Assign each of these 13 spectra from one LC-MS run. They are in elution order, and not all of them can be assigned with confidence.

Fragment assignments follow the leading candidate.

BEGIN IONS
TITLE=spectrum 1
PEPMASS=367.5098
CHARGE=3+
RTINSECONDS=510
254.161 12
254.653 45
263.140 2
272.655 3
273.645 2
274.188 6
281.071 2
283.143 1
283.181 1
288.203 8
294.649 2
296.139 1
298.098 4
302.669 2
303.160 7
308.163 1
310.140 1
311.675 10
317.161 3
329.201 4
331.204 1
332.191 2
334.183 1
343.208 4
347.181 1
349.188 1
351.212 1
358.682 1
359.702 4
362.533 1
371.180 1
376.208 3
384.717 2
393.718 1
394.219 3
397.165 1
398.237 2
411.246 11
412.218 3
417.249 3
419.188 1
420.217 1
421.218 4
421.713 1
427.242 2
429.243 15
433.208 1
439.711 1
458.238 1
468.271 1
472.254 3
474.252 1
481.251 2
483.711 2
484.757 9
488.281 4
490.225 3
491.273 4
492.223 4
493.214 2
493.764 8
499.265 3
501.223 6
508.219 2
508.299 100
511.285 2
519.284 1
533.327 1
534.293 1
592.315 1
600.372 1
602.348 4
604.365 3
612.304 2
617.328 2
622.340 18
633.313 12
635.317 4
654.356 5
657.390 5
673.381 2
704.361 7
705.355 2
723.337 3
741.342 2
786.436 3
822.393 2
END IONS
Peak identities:
- y2, 288.203
- y3, 417.249
- y4, 488.281
- y5, 617.328
- y6, 704.361
- y7²⁺, 421.218
- y8²⁺, 501.223
- b3, 397.165
- y8-H2O²⁺, 492.223
Ranking:
1. VC[Carbamidomethyl]HSEAELR | 90%
Measured neutral mass: 1099.508 Da

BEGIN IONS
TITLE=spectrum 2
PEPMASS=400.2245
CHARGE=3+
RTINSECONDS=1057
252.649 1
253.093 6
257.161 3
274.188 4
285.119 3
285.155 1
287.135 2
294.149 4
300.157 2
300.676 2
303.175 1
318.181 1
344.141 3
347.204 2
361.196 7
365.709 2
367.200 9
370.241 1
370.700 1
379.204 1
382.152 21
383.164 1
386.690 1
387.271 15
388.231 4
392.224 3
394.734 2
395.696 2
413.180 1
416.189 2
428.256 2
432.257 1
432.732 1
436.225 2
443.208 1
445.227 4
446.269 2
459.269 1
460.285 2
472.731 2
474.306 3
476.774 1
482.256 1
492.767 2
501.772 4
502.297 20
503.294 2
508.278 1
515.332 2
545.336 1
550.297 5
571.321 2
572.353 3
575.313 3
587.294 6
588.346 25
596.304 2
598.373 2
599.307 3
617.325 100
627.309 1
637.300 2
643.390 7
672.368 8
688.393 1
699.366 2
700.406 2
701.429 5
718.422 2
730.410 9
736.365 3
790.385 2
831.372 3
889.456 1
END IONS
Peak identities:
- y2, 285.119
- y5, 596.304
- y7, 790.385
- y7²⁺, 395.696
- y8, 889.456
- y8²⁺, 445.227
- y9²⁺, 501.772
- y10²⁺, 550.297
- y10³⁺, 367.200
- y7-H2O²⁺, 386.690
- y8-H2O²⁺, 436.225
- y9-H2O²⁺, 492.767
Ranking:
1. VPLVGHTIPHE | 75%
Measured neutral mass: 1197.652 Da

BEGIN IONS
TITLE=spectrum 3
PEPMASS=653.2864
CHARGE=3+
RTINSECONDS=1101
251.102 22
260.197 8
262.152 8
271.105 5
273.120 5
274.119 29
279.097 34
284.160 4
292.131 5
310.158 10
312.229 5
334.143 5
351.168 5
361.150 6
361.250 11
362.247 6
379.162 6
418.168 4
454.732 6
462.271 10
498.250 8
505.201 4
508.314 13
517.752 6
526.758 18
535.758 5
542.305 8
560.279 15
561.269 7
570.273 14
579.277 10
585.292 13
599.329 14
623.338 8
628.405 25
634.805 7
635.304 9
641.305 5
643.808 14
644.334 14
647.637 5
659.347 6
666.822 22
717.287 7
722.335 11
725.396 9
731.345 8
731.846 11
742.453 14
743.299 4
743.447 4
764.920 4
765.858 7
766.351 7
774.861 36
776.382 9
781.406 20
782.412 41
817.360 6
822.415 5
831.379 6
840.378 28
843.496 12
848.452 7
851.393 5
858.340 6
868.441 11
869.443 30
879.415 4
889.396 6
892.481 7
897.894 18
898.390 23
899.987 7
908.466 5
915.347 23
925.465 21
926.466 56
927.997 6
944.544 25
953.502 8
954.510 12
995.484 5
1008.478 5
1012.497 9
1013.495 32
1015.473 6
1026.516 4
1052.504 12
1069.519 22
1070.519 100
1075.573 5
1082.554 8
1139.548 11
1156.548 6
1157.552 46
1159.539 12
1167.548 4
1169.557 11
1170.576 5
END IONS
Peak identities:
- y2, 262.152
- y4, 462.271
- y5, 599.329
- y6, 953.502
- y7, 1082.554
- y8²⁺, 585.292
- y9²⁺, 666.822
- y10²⁺, 731.345
- y11²⁺, 774.861
- y12²⁺, 840.378
- y13²⁺, 897.894
- b2, 279.097
- y10-H2O²⁺, 722.335
- y11-H2O²⁺, 765.858
- y11-NH3²⁺, 766.351
- y12-H2O²⁺, 831.379
- a2, 251.102
- y10²⁺ iso1, 731.846
- y13²⁺ iso1, 898.390
Ranking:
1. YDMSEYSEK[Biotin]HTVSR | 90%
Measured neutral mass: 1956.837 Da

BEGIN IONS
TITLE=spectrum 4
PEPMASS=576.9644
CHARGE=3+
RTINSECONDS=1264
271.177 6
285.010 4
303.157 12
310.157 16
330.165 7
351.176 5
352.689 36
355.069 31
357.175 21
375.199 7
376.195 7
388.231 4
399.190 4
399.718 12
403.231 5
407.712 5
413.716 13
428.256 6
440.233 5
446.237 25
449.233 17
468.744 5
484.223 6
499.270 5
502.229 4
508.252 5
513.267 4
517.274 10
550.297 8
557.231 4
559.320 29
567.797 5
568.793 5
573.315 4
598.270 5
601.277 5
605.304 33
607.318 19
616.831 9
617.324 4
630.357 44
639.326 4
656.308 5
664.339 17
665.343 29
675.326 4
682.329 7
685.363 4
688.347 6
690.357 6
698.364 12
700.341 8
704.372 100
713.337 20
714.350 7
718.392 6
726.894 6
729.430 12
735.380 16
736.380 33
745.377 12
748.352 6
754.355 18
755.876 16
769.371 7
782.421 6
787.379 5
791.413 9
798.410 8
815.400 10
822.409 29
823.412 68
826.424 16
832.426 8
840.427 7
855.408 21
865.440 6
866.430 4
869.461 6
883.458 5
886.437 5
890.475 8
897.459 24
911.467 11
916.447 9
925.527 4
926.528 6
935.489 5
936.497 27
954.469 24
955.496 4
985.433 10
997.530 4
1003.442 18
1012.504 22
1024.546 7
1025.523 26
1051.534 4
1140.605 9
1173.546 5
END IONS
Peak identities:
- y3, 403.231
- y4, 550.297
- y5, 607.318
- y6, 704.372
- y6²⁺, 352.689
- y7, 832.426
- b4, 713.337
- b4²⁺, 357.175
- b5, 826.424
- b5²⁺, 413.716
- b6, 897.459
- b6²⁺, 449.233
- b7, 1025.523
- b7²⁺, 513.267
- y7-NH3, 815.400
- y7-H2O²⁺, 407.712
- y8-NH3, 886.437
- b6-H2O²⁺, 440.233
- b12-NH3²⁺, 769.371
- a6, 869.461
- a7, 997.530
Ranking:
1. SRDK[Biotin]LAQPGFVER | 85%
Measured neutral mass: 1727.871 Da

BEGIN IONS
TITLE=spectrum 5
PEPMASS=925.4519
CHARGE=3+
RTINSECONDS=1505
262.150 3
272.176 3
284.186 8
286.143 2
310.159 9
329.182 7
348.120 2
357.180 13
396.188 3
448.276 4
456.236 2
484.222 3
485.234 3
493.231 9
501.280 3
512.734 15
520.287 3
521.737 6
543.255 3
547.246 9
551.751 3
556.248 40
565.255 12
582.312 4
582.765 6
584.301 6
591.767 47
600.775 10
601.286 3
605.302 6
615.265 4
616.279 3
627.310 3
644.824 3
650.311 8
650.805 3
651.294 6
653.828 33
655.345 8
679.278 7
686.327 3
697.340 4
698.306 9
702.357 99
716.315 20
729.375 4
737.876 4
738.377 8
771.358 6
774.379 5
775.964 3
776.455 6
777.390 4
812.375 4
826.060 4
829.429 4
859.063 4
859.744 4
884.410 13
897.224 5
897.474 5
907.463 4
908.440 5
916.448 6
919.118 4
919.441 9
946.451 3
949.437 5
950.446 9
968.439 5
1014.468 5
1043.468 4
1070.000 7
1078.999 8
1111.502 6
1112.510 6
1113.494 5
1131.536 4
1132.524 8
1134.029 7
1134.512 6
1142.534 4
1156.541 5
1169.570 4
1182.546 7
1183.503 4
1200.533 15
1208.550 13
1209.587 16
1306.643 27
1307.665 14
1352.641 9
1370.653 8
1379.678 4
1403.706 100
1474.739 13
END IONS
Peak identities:
- y4, 448.276
- y11, 1209.587
- y11²⁺, 605.302
- y12, 1306.643
- y12²⁺, 653.828
- y13, 1403.706
- y13²⁺, 702.357
- y14, 1474.739
- y14²⁺, 737.876
- b3, 615.265
- b4, 716.315
- b6, 884.410
- b7²⁺, 493.231
- b8²⁺, 521.737
- b9²⁺, 565.255
- b10, 1200.533
- b10²⁺, 600.775
- b11²⁺, 650.311
- b12, 1370.653
- y12-H2O²⁺, 644.824
- y14-NH3²⁺, 729.375
- b4-H2O, 698.306
- b7-NH3, 968.439
- b7-H2O²⁺, 484.222
- b8-H2O²⁺, 512.734
- b9-H2O, 1111.502
- b9-H2O²⁺, 556.248
- b10-H2O, 1182.546
- b10-NH3, 1183.503
- b10-H2O²⁺, 591.767
- b12-H2O, 1352.641
- b14-NH3²⁺, 774.379
- precursor-H2O³⁺, 919.118
- precursor-NH3³⁺, 919.441
- internal SAVA, 329.182
- internal PATGSA, 485.234
- y14²⁺ iso1, 738.377
- b9-H2O iso1, 1112.510
Ranking:
1. MEK[Biotin]TPATGSAVAPPPVEYGTDSITK isolated at M+1 | 90%
Measured neutral mass: 2773.334 Da (M+1 peak)

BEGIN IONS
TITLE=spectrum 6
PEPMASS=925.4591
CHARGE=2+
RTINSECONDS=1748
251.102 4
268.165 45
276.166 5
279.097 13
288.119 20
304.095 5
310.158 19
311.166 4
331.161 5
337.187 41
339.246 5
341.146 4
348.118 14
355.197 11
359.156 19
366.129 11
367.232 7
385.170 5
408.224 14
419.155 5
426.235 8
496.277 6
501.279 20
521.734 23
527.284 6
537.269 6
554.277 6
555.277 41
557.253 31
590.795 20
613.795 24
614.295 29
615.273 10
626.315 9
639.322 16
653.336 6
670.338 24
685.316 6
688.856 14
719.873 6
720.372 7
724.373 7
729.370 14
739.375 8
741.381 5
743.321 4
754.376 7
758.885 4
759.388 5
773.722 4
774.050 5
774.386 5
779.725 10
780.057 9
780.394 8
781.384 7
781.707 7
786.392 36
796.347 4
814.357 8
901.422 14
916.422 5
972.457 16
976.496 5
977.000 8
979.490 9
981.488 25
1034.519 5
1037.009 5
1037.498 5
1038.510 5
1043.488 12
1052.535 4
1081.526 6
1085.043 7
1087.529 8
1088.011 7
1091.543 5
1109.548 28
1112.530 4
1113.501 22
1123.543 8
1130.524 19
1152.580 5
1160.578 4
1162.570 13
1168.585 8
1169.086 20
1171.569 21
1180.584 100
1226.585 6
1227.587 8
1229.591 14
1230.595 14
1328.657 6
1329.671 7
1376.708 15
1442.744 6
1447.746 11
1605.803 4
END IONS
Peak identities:
- y7, 670.338
- y8, 741.381
- b3, 268.165
- b4, 367.232
- b5, 496.277
- b7, 981.488
- b8, 1038.510
- b9, 1109.548
- b9²⁺, 555.277
- b10, 1180.584
- b10²⁺, 590.795
- b11²⁺, 639.322
- b12, 1376.708
- b12²⁺, 688.856
- b13, 1447.746
- b13²⁺, 724.373
- b15, 1605.803
- y4-H2O, 385.170
- b9-H2O, 1091.543
- b10-H2O, 1162.570
- b14-H2O²⁺, 758.885
- internal SAE, 288.119
- internal PVAS, 355.197
- internal ASAE, 359.156
- internal PVASA, 426.235
- internal K[Biotin]GAA, 554.277
- b14-H2O²⁺ iso1, 759.388
Ranking:
1. GPLVEMK[Biotin]GAAPVASAEP | 90%
Measured neutral mass: 1848.904 Da

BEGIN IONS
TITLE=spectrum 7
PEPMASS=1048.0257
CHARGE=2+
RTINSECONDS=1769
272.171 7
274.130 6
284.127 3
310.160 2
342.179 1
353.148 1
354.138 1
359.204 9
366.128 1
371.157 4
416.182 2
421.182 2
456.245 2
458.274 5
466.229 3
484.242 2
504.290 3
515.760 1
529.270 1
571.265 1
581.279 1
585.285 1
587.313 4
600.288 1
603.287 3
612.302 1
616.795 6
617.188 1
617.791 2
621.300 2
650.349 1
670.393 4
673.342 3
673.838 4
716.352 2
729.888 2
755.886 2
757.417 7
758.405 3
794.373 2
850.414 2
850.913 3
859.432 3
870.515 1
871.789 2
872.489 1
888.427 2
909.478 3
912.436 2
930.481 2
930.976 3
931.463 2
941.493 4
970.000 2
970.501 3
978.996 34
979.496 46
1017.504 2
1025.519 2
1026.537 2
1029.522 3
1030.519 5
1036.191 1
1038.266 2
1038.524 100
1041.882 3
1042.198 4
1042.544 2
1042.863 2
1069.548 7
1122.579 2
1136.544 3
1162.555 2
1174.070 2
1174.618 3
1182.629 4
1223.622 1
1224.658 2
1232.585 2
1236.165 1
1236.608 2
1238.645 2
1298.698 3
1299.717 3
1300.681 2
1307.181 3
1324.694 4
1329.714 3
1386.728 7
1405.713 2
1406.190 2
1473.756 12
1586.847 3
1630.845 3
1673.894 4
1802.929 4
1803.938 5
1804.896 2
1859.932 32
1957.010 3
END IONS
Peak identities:
- y2, 272.171
- y3, 359.204
- y4, 458.274
- y5, 587.313
- y6, 941.493
- y7, 1069.548
- y8, 1182.629
- y9, 1329.714
- y10, 1386.728
- y11, 1473.756
- y12, 1586.847
- y13, 1673.894
- y14, 1802.929
- y15, 1859.932
- y15²⁺, 930.481
- y16, 1957.010
- y16²⁺, 978.996
- b4, 421.182
- b6, 621.300
- b9, 912.436
- b10, 1025.519
- y3-NH3, 342.179
- y16-H2O²⁺, 970.000
- y16-NH3²⁺, 970.501
- b3-H2O, 274.130
- b6-H2O, 603.287
- b11-NH3, 1136.544
- b14-H2O²⁺, 859.432
- b15-H2O, 1804.896
- precursor-H2O²⁺, 1038.524
- internal PGE, 284.127
- internal PGES, 371.157
- internal PGESI, 484.242
- y15²⁺ iso1, 930.976
- y16²⁺ iso1, 979.496
- y14 iso1, 1803.938
Ranking:
1. HPGESISGFIQK[Biotin]EVSPR isolated at M+1 | 90%
Measured neutral mass: 2094.037 Da (M+1 peak)

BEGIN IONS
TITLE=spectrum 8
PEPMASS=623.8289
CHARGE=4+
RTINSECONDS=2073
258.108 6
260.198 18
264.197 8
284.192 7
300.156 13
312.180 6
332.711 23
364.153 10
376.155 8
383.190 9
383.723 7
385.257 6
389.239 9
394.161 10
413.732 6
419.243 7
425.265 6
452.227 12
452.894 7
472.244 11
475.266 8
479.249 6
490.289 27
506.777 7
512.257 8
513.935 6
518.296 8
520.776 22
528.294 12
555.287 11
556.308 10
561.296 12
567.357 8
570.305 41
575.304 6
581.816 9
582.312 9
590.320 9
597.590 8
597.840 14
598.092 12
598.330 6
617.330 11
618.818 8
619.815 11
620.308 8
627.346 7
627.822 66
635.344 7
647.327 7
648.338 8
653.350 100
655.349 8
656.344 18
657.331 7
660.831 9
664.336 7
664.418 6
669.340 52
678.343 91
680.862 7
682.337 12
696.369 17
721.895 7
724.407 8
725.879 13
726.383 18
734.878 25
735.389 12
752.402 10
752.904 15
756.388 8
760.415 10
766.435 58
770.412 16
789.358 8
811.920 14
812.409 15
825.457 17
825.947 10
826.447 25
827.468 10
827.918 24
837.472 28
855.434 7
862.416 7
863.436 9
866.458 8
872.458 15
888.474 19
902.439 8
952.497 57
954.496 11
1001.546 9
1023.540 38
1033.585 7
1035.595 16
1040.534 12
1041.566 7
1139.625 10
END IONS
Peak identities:
- y2, 260.198
- y3, 389.239
- y4, 490.289
- y5, 653.350
- y6, 766.435
- y6²⁺, 383.723
- y7, 837.472
- y7²⁺, 419.243
- y8, 952.497
- y9, 1023.540
- y13²⁺, 726.383
- b4, 472.244
- b8, 872.458
- b10, 1040.534
- b10²⁺, 520.776
- b11, 1139.625
- b11²⁺, 570.305
- b12²⁺, 627.822
- b13²⁺, 678.343
- b14²⁺, 734.878
- b15²⁺, 770.412
- b15³⁺, 513.935
- b16²⁺, 827.918
- b17²⁺, 863.436
- y5-H2O, 635.344
- y14-H2O²⁺, 752.904
- y19-H2O²⁺, 1001.546
- b8-NH3, 855.434
- b10-NH3²⁺, 512.257
- b11-H2O²⁺, 561.296
- b12-H2O²⁺, 618.818
- b13-H2O²⁺, 669.340
- b14-H2O²⁺, 725.879
- internal ADA, 258.108
- internal LAD, 300.156
- internal PAVD, 383.190
- internal YTE, 394.161
Ranking:
1. DKLDKGTNPAVDTLADALYTEIK isolated at M+1 | 95%
Measured neutral mass: 2491.286 Da (M+1 peak)

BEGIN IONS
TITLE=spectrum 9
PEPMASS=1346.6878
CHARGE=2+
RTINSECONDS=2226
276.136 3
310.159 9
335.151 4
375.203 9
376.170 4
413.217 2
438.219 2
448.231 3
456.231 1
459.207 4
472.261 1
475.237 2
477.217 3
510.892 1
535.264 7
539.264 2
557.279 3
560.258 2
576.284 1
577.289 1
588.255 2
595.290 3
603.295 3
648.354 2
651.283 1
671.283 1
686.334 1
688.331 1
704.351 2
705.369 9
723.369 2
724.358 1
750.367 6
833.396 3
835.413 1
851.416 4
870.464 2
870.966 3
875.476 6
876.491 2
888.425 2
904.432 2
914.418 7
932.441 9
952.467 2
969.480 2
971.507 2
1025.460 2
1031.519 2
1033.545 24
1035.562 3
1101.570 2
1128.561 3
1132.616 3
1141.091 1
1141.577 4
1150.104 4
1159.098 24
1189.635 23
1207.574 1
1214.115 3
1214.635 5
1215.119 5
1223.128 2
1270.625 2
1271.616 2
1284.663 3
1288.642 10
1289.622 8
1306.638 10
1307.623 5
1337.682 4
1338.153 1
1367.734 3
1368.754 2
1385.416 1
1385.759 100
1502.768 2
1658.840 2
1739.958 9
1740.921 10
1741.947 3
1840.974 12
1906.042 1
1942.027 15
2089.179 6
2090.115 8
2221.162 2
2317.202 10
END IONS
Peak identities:
- y2, 335.151
- y3, 448.231
- y4, 535.264
- y5, 648.354
- y6, 705.369
- y8, 875.476
- y10, 1033.545
- y11, 1132.616
- y12, 1189.635
- y14, 1385.759
- y15, 1739.958
- y15²⁺, 870.464
- y16, 1840.974
- y17, 1942.027
- y17²⁺, 971.507
- y20, 2317.202
- y20²⁺, 1159.098
- y21²⁺, 1223.128
- b3, 375.203
- b4, 472.261
- b5, 603.295
- b6, 750.367
- b7, 851.416
- b8, 952.467
- b9, 1306.638
- b11, 1502.768
- b13, 1658.840
- y14-H2O, 1367.734
- y14-NH3, 1368.754
- y19-H2O²⁺, 1101.570
- y20-H2O²⁺, 1150.104
- y21-H2O²⁺, 1214.115
- y21-NH3²⁺, 1214.635
- b7-H2O, 833.396
- b9-H2O, 1288.642
- b9-NH3, 1289.622
- precursor-NH3²⁺, 1337.682
- internal FQ, 276.136
- internal PMF, 376.170
- internal TK[Biotin]-H2O, 438.219
- internal TK[Biotin], 456.231
- internal PMFT, 477.217
- internal TTK[Biotin]-H2O, 539.264
- internal TTK[Biotin], 557.279
- internal PMFTTK[Biotin], 932.441
- y15²⁺ iso1, 870.966
Ranking:
1. VFQPMFTTK[Biotin]PVGVGTGLGLSIC[Carbamidomethyl]R isolated at M+1 | 90%
Measured neutral mass: 2691.361 Da (M+1 peak)

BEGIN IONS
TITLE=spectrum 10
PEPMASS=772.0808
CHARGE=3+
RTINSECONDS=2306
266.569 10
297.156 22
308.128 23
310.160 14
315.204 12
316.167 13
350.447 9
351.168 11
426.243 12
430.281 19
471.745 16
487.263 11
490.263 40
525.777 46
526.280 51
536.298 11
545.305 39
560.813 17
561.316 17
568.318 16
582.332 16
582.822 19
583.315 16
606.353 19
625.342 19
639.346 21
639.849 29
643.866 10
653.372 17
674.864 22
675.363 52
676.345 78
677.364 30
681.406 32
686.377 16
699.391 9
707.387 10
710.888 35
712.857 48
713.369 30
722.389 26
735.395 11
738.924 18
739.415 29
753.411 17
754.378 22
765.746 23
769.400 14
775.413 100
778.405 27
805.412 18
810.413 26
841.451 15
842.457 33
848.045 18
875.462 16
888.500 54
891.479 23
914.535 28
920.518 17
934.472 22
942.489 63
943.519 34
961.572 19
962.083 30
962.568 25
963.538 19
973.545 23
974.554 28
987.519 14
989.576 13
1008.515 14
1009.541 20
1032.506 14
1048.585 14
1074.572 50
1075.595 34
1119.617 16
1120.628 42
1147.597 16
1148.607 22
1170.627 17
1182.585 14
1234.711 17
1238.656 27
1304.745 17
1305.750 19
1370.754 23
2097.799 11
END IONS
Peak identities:
- y4, 430.281
- y5, 545.305
- y6, 676.345
- y7, 775.413
- y8, 888.500
- y9, 1074.572
- b6, 582.332
- b7, 681.406
- b9, 942.489
- b9²⁺, 471.745
- b13²⁺, 712.857
- b14²⁺, 769.400
- y12-NH3²⁺, 677.364
- b15-NH3²⁺, 810.413
- b16-H2O²⁺, 875.462
- internal PAQ, 297.156
Ranking:
1. TRLPGGVC[Carbamidomethyl]TPAQWLVMDALAR isolated at M+2 | 90%
Measured neutral mass: 2313.221 Da (M+2 peak)

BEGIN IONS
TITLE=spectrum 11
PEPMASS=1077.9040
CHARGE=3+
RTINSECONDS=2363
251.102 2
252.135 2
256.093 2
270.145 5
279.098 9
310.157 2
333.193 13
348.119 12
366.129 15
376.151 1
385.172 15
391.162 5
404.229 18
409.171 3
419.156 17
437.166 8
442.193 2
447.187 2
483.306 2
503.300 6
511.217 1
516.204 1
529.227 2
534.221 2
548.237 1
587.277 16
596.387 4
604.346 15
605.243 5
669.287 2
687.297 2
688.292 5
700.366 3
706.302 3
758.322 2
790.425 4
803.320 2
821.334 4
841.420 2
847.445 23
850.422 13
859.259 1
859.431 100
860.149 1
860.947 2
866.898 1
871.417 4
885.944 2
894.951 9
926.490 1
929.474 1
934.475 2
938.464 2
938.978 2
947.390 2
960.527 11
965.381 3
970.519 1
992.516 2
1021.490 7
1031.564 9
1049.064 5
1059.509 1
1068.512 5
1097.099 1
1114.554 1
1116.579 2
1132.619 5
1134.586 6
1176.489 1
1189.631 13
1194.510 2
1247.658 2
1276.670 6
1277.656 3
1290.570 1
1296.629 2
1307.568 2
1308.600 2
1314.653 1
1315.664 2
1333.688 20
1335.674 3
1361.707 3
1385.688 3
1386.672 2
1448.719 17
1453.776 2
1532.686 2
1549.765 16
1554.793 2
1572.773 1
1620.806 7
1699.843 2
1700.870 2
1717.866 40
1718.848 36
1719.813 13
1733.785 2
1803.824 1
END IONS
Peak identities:
- y5, 587.277
- y6, 700.366
- y7, 847.445
- y8, 934.475
- y9, 1021.490
- y10, 1134.586
- y11, 1247.658
- y12, 1361.707
- b4, 483.306
- b5, 596.387
- b13, 1453.776
- b14, 1554.793
- b18²⁺, 992.516
- b19²⁺, 1049.064
- y10-H2O, 1116.579
- b17-H2O²⁺, 926.490
- b20-NH3²⁺, 1097.099
Ranking:
1. RNIVISGGTGSGK[Biotin]TTTLNIISSFIPEGER isolated at M+1 | 40%
Measured neutral mass: 3230.690 Da (M+1 peak)

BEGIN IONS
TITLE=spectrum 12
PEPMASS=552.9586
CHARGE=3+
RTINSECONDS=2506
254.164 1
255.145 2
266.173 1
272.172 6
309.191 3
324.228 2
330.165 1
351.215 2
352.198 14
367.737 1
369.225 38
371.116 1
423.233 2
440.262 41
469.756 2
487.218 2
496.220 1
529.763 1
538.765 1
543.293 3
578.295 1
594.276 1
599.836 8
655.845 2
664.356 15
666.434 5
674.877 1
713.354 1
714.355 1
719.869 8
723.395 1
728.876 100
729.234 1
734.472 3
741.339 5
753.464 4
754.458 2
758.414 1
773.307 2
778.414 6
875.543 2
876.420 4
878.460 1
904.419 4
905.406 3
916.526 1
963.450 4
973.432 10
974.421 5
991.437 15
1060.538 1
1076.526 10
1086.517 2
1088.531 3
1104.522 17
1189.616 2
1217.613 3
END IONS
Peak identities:
- y2, 272.172
- y3, 369.225
- y4, 440.262
- y6, 666.434
- y7, 753.464
- y8, 916.526
- y11²⁺, 664.356
- y12²⁺, 728.876
- y13²⁺, 778.414
- b3, 330.165
- b5, 594.276
- b6, 741.339
- b7, 904.419
- b8, 991.437
- b9, 1104.522
- b10, 1217.613
- y2-H2O, 254.164
- y2-NH3, 255.145
- y3-H2O, 351.215
- y3-NH3, 352.198
- y4-NH3, 423.233
- y11-NH3²⁺, 655.845
- y12-H2O²⁺, 719.869
- b8-H2O, 973.432
- b9-H2O, 1086.517
- a8, 963.450
- a9, 1076.526
- a10, 1189.616
Ranking:
1. TVEELFYSLLAPPR plus a sodium ion in place of a proton (+21.982 Da), site not determined | 90%
Measured neutral mass: 1655.854 Da

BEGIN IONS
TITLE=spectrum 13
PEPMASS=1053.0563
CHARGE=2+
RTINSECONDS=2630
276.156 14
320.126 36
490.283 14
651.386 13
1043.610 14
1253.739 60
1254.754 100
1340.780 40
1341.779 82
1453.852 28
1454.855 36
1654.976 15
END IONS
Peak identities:
- y2, 276.156
- y4, 490.283
- y9, 1043.610
- y11, 1253.739
- y12, 1340.780
- y13, 1453.852
- b3, 320.126
- internal PLQQAL, 651.386
- y12 iso1, 1341.779
- y13 iso1, 1454.855
Ranking:
1. DGFMAELSPLQQALLTIEK isolated at M+1 | 90%
Measured neutral mass: 2104.098 Da (M+1 peak)

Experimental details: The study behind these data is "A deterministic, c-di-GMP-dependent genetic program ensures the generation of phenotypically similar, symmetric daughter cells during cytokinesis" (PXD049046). Sample species: Myxococcus xanthus. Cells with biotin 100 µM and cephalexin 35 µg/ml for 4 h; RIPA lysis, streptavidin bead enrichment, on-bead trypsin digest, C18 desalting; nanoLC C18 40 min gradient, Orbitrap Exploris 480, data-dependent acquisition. enzyme=trypsin. Mass spectrometer Orbitrap Exploris 480, fragmentation HCD.